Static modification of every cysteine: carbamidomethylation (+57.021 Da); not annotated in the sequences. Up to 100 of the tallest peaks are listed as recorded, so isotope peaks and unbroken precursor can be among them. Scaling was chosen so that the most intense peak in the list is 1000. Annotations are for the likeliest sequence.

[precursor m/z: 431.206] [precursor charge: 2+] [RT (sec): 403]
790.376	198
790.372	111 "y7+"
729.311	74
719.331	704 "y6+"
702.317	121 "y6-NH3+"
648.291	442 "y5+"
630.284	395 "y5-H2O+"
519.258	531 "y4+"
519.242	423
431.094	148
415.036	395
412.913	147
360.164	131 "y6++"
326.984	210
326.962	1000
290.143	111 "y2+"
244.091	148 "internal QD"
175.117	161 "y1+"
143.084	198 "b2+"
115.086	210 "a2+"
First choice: AAAETQDR
ID confidence: 99%
Mods: none | Molecular formula: C33H56N12O15 | Explained intensity: 56% | Cleavages seen: 6 of 7 | Measured neutral mass: 860.397 Da

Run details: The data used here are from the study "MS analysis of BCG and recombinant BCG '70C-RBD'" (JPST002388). The study checks expression of a recombinant fusion protein (MPB70 C-terminal region with the SARS-CoV-2 spike receptor-binding domain) in Mycobacterium bovis BCG. Culture filtrate and cell lysate of parental BCG and recombinant BCG 70C-RBD were separated by SDS-PAGE, and bands near 40 and 60 kDa were analysed by LC-MS/MS. Sauton medium cultures; culture filtrate and cell lysate separated by SDS-PAGE; 40 and 60 kDa bands excised, reduced, alkylated, in-gel trypsin digestion; nanoLC on TripleTOF 5600+ in data-dependent mode. Conditions of this sample: organism: Mycobacterium bovis BCG; medium: Sauton medium; extract: SDS-PAGE gel band, in-gel trypsin digest. The protease used was trypsin. Instrument for these spectra: TripleTOF 5600.